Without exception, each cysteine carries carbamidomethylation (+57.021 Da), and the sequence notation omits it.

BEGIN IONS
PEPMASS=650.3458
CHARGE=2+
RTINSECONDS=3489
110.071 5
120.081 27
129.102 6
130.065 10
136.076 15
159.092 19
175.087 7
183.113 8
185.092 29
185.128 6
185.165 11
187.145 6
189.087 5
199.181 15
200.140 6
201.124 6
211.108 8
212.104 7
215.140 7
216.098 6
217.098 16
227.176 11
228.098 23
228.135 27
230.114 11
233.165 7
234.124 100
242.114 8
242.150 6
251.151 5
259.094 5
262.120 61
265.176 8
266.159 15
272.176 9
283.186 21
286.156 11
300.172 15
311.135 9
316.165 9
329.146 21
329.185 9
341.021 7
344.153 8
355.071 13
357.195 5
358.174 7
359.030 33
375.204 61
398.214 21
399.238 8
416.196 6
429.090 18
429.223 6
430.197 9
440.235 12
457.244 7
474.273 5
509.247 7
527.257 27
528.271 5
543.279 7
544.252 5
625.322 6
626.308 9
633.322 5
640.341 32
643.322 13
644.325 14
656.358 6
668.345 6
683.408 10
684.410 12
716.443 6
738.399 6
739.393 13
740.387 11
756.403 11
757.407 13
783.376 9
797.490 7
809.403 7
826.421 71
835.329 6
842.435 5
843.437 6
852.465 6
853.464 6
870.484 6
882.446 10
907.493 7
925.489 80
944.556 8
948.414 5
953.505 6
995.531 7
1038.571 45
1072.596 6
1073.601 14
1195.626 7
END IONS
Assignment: NFIVWLEDQK(+8.01)
Reliability: firm
Modified residues: a heavy SILAC label on K10 | Molecular formula: C55[13C]6H90N12[15N]2O17 | Calculated monoisotopic mass: 1298.6750 Da | Explained intensity: 49% | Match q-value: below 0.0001 | Source protein: RNA transcription, translation and transport factor protein (RTRAF, Q9Y224) | Protein positions: 27-36 | Measured neutral mass: 1298.677 Da
Peak assignments:
ion	m/z
imm(F)	120.08
imm(W)	159.09
a2	234.12
b2	262.12
y2-H2O	265.18
y2-NH3	266.16
int. WL-CO	272.18
y2	283.19
int. VW	286.16
int. WL	300.17
b3-H2O	357.20
b3-NH3	358.17
b3	375.20
y3	398.21
int. IVW	399.24
b4-NH3	457.24
b4	474.27
y4-H2O	509.25
y4	527.26
y5	640.34
b5-NH3	643.32
b6-NH3	756.40
y6	826.42
y7	925.49
y8	1038.57

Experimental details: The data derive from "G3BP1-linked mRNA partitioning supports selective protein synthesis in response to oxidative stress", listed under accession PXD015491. Origin (species): Homo sapiens. Sample details: strain: PC-3; material: cells; extract: streptavidin pull-down of APEX-biotinylated proteins; silac mix: light empty-vector APEX control and heavy APEX-G3BP1. The digest was prepared with trypsin. Fragment spectra were generated by HCD and measured on Orbitrap Fusion Lumos.